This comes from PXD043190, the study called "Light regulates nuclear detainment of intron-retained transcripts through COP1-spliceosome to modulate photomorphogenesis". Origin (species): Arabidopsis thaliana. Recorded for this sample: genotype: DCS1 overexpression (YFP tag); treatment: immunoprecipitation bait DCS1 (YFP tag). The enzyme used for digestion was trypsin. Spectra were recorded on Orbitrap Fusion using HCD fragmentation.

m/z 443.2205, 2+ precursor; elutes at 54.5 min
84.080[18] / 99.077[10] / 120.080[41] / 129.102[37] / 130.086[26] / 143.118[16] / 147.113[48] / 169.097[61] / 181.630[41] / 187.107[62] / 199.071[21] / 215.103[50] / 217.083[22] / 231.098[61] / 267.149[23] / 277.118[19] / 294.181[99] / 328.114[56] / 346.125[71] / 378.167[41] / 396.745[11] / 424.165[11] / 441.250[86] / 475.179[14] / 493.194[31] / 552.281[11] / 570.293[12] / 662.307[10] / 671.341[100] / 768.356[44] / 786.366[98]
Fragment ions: 147.113 y_1, 294.181 y_2, 441.250 y_3, 570.293 y_4, 671.341 y_5, 786.366 y_6, 215.103 b_2, 129.102 y_1-H2O, 130.086 y_1-NH3, 552.281 y_4-H2O, 768.356 y_6-H2O, 187.107 a_2, 199.071 int DT-H2O, 217.083 int DT, 231.098 int TE, 277.118 int EF, 328.114 int DTE-H2O, 346.125 int DTE, 378.167 int TEF, 493.194 int DTEF, 84.080 imm. K-NH3, 120.080 imm. F
Call: VDTEFFK
Est. probability: 99%
Alternative assignments: nothing close
PTMs: none
Molecular formula: C42H60N8O13
Calculated monoisotopic mass: 884.4280 Da
Error: -1.7 ppm
Backbone bonds with an ion: 6 of 6